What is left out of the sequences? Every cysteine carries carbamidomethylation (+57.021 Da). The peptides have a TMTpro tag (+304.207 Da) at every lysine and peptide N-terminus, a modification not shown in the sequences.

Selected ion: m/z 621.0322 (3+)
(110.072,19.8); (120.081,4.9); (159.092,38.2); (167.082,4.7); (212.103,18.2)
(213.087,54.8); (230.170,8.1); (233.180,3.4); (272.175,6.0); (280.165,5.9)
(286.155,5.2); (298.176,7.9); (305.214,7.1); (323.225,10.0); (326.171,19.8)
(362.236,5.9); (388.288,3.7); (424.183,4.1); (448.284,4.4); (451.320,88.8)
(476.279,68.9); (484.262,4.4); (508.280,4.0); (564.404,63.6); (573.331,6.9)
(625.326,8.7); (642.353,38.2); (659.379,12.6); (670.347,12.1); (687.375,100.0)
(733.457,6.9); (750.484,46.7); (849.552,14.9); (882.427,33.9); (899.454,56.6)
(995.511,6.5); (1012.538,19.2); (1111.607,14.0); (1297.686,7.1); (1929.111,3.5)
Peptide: GNPNPDIVWLK
Est. probability: 99%
Modifications: only the fixed ones
Calculated mass: 1860.0755 Da
Error: -0.4 ppm
Intensity explained: 84%
Bonds covered: 9 of 10
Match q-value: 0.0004
Species: Python bivittatus
Fragment assignments: y1 = 451.32 | y2 = 564.40 | y3 = 750.48 | y4 = 849.55 | b1 = 362.24 | b2 = 476.28 | b3 = 573.33 | b4 = 687.38 | b6 = 899.45 | b7 = 1012.54 | b8 = 1111.61 | b9 = 1297.69 | y3-NH3 = 733.46 | b4-NH3 = 670.35 | b6-NH3 = 882.43 | b7-NH3 = 995.51 | a2 = 448.28 | a4 = 659.38 | int. NP = 212.10 | int. PD = 213.09 | int. VW = 286.16 | int. PDI = 326.17 | int. PNPD = 424.18 | imm(W) = 159.09 | intact tag = 305.21

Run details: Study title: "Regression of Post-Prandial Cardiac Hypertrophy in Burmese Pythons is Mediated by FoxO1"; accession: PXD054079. Sample source (organism): Python bivittatus. Recorded for this sample: material: heart ventricle tissue; mixed: pooled feeding timepoints (TMT multiplex). Proteins were cut into peptides with trypsin. MS used: Q Exactive HF-X. Where isotope peaks gave a fragment's charge, it was converted to its singly charged m/z.